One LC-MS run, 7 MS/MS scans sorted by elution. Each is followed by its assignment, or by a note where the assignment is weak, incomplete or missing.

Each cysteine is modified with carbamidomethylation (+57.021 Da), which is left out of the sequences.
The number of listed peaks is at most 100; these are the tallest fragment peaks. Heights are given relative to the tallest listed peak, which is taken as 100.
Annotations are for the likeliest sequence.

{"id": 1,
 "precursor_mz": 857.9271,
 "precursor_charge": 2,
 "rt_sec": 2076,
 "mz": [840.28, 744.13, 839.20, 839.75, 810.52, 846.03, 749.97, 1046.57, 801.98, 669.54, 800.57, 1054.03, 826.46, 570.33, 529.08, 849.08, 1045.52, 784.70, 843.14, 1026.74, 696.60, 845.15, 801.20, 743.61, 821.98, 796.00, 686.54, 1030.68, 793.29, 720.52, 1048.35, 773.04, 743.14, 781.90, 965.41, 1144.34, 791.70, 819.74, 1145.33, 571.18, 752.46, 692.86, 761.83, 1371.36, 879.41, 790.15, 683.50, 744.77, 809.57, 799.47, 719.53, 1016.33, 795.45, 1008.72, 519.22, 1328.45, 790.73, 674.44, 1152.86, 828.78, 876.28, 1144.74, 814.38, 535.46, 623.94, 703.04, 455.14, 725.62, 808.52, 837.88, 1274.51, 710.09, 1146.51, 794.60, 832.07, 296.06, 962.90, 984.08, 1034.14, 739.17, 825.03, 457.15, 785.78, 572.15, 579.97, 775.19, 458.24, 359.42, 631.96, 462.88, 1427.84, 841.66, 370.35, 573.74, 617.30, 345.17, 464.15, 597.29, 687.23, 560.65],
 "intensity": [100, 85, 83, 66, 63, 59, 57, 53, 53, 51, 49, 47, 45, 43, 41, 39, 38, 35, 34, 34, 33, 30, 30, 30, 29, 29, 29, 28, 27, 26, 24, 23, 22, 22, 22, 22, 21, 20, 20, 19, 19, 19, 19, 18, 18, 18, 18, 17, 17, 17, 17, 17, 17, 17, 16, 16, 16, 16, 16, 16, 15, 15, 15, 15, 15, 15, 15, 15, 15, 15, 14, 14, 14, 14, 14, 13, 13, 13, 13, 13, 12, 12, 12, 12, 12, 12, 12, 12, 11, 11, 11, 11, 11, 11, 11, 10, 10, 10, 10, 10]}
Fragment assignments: 345.17 = y3 | 370.35 = b3-NH3 | 570.33 = y5 | 571.18 = y5 13C | 597.29 = b5-H2O | 669.54 = y6 | 784.70 = y7 or b14++ | 1045.52 = b9 | 1144.74 = b10
Putative IDs:
* RMVPMNNSDVPQPTK isolated at M+1	40%

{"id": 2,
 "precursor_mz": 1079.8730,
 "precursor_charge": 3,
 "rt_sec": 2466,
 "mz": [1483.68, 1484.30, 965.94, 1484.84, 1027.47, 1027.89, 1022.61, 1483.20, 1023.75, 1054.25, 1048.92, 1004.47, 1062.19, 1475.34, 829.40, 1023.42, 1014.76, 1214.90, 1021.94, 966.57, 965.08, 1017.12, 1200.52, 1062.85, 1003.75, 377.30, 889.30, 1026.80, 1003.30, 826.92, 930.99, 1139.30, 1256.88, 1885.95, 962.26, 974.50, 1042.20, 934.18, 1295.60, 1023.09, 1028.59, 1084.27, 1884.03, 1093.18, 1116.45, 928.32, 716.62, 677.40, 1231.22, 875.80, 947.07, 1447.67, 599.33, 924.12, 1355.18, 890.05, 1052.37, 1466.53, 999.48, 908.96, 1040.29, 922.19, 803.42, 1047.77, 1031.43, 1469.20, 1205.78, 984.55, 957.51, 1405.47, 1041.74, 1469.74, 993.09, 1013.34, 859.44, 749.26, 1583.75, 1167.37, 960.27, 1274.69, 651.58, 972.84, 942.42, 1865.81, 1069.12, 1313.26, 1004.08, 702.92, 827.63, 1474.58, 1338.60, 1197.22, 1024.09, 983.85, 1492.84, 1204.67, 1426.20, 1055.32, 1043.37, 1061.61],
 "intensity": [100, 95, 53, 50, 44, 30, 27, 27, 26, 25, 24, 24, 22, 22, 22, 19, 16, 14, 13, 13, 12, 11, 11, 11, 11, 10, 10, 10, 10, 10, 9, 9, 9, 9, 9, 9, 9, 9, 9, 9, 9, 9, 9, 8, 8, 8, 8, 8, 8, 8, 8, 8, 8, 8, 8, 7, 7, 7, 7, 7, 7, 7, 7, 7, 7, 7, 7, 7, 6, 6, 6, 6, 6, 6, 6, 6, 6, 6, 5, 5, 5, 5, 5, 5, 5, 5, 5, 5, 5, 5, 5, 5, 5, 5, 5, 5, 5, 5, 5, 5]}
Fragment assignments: 677.40 = y11++ | 827.63 = y14++ | 829.40 = b8 | 942.42 = b18++ | 1116.45 = b21++ | 1204.67 = y21++ | 1231.22 = b23++ | 1256.88 = y10 | 1483.68 = b27++ | 1583.75 = b15 | 1884.03 = b18
Putative IDs:
* KPSESNSVPQNQTVSNSVPHNQTYILDPR isolated at M+1	65%

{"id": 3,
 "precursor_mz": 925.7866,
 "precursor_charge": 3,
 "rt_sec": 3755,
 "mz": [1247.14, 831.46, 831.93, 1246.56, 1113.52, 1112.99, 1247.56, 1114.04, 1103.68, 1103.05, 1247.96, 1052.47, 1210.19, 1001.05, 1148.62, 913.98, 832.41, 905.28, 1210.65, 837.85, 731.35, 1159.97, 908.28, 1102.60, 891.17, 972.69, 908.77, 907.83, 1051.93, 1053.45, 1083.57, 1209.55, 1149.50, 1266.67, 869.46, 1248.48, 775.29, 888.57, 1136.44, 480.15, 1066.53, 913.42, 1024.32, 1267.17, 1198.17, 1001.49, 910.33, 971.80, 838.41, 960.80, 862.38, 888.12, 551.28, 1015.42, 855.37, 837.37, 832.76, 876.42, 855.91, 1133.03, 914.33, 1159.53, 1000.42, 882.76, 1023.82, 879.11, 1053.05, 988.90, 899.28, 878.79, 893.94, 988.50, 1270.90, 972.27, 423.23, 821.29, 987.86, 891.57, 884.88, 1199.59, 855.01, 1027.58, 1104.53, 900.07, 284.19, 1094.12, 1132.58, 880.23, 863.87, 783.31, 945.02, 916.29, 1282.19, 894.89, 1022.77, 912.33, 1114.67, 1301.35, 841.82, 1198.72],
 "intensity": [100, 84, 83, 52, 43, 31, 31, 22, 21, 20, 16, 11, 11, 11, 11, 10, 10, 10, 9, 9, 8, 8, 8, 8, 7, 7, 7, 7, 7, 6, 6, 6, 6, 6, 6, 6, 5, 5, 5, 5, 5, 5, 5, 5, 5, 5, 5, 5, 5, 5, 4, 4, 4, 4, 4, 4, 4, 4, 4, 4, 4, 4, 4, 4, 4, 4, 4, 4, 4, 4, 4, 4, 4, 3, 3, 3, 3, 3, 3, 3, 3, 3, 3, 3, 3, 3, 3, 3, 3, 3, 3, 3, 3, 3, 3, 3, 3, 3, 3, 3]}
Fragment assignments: 731.35 = y6 | 837.85 = y14++ | 862.38 = y7 | 1052.47 = y19++ | 1103.05 = y20++ | 1198.72 = b12 | 1210.19 = y22++
Putative IDs:
* QDITITGASTLPKDEVDQ(deam)MVQEAER	65%

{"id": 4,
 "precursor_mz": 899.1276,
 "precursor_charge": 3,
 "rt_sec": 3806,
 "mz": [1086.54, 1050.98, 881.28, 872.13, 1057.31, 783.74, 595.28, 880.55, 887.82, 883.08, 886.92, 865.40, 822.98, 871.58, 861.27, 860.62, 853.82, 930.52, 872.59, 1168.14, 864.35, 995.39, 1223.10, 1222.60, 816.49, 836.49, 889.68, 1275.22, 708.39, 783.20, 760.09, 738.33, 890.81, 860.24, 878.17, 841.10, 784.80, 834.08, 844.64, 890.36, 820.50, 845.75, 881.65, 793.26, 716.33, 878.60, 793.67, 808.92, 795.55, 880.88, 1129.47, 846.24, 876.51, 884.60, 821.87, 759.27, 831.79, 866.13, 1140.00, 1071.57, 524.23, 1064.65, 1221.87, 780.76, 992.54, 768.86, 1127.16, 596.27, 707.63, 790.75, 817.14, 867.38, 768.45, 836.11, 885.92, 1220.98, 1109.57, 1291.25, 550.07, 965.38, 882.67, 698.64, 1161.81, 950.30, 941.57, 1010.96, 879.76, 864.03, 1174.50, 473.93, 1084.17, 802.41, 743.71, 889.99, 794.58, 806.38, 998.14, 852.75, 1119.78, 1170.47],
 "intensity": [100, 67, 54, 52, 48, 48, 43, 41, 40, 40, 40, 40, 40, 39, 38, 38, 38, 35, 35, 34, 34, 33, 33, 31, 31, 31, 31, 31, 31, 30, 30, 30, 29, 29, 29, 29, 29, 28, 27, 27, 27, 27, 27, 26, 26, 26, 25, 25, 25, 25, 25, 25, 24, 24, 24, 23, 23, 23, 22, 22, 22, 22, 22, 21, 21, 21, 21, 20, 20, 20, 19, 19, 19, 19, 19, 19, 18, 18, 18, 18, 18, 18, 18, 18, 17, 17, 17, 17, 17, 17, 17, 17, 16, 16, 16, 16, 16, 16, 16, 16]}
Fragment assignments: 524.23 = y4 | 595.28 = y5 | 596.27 = y5 13C | 708.39 = y6 | 716.33 = b13++ | 816.49 = b15++ | 836.49 = y7 | 866.13 = b16++ | 930.52 = b17++ | 965.38 = y8 | 995.39 = y18++ | 1050.98 = b19++ | 1064.65 = y9 | 1086.54 = b20++ | 1168.14 = b21++ | 1223.10 = y22++
Putative IDs:
* LHLDEVKPEGVVN(deam)EAVEQIAYADR	65%

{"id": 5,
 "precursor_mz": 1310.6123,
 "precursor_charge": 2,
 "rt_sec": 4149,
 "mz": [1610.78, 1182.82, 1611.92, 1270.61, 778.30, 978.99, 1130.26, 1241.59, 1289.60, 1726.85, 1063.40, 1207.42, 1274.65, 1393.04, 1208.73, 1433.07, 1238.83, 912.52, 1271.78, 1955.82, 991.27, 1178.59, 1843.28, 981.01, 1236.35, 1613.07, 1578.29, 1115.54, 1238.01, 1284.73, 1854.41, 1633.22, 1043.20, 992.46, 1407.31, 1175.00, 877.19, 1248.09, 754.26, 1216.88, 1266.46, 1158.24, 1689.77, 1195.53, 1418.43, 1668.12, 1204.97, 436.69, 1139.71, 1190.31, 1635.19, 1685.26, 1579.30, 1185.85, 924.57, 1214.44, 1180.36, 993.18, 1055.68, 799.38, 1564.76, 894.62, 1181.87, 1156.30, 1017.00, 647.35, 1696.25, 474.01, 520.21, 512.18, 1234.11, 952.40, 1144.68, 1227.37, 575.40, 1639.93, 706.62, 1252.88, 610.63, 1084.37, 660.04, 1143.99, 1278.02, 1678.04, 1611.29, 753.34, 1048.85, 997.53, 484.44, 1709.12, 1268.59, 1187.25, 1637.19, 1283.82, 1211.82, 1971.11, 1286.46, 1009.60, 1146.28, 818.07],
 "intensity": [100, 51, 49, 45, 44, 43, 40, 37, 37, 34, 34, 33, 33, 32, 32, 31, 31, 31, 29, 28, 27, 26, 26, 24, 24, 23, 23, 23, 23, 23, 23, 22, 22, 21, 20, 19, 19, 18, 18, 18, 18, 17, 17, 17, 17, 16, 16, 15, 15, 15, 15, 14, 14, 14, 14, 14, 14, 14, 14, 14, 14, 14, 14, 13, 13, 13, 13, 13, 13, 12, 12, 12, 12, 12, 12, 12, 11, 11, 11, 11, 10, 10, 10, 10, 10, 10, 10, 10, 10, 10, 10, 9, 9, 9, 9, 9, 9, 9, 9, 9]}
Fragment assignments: 647.35 = b5-NH3 | 778.30 = b6-NH3 | 894.62 = b7 | 924.57 = y8 | 991.27 = b8-H2O | 1009.60 = b8 | 1055.68 = y9 | 1241.59 = y11 | 1564.76 = b14 | 1610.78 = y15 | 1955.82 = y18
Putative IDs:
* QQFPYMVDPNTGVSMYESDGIIK isolated at M+1	65%

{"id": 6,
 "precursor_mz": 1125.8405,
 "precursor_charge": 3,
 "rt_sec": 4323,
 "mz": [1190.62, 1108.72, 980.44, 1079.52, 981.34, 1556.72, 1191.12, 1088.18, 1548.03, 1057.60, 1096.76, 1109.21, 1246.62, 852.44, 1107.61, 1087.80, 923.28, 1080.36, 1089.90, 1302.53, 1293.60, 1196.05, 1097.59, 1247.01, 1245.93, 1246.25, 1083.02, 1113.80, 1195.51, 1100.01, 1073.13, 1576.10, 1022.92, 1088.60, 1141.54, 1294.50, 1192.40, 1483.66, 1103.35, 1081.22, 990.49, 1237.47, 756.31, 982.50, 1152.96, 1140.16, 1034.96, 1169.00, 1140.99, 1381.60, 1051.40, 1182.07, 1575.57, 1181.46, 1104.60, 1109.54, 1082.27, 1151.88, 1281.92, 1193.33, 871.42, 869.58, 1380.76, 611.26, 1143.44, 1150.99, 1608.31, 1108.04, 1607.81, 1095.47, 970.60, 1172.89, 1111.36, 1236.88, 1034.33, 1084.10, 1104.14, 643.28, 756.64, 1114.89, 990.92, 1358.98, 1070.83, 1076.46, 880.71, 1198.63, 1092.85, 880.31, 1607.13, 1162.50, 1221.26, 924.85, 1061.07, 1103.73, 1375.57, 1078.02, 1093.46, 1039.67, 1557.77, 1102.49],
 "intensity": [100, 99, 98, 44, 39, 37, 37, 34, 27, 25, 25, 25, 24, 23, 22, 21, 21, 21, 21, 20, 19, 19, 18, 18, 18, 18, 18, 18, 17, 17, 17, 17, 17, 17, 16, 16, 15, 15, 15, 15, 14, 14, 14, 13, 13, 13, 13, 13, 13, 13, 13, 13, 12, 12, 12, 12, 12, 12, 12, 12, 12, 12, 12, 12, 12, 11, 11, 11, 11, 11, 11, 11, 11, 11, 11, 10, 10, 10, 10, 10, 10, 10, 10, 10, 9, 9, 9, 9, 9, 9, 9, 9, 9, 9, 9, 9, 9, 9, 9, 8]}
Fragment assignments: nothing assigned
Putative IDs: none found

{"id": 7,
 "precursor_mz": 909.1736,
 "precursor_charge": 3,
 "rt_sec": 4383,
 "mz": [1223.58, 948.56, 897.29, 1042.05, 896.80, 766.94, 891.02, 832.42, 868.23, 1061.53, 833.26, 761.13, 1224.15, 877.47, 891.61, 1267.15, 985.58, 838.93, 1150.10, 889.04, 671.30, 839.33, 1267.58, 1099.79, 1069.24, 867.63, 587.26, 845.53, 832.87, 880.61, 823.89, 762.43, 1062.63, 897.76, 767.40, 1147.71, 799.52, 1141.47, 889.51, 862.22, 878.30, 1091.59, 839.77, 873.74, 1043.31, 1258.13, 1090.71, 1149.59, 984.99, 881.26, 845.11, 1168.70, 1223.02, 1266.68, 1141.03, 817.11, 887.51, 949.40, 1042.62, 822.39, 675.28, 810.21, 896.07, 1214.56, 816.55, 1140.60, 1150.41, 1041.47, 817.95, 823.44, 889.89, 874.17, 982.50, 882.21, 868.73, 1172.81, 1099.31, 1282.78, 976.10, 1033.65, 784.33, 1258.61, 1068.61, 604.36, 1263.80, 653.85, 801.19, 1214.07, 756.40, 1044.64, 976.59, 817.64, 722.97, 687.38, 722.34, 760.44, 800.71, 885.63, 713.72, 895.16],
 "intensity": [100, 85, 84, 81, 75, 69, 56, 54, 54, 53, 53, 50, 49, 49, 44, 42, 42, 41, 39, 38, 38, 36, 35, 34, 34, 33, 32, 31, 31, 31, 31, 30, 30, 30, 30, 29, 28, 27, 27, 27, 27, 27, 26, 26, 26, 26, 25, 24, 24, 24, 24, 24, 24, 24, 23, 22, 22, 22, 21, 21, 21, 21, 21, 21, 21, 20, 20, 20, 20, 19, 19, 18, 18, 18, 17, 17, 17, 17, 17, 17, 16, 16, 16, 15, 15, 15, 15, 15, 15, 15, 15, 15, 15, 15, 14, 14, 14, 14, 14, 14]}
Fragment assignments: 604.36 = y6 | 675.28 = y7 or b6 | 756.40 = b7-H2O | 762.43 = y8 | 832.42 = b15++ | 877.47 = y9 | 878.30 = y9 13C | 889.04 = b16++ | 948.56 = y10 | 949.40 = y10 13C | 976.10 = y19++ | 1061.53 = y11 | 1062.63 = y11 13C | 1168.70 = b10 | 1224.15 = b24++
Putative IDs:
* LTAFELVHEKIPATLIADSAAAALMK isolated at M+1	90%
Order not fixed by the main ion series: L1-V7, H8-K10, I11-L15, S19-A20, A21-L24, M25-K26

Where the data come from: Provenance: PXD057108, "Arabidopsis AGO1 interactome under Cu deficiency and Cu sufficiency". The analysed material came from Arabidopsis thaliana. The sample: strain: Col-0; material: seedlings; time: 12 days growth; extract: Strep-Tactin affinity purification of TST-AGO1 complexes. Digestion enzyme: trypsin. Which instrument and fragmentation? Orbitrap Fusion and CID. Fragment tolerance: 0.5 m/z.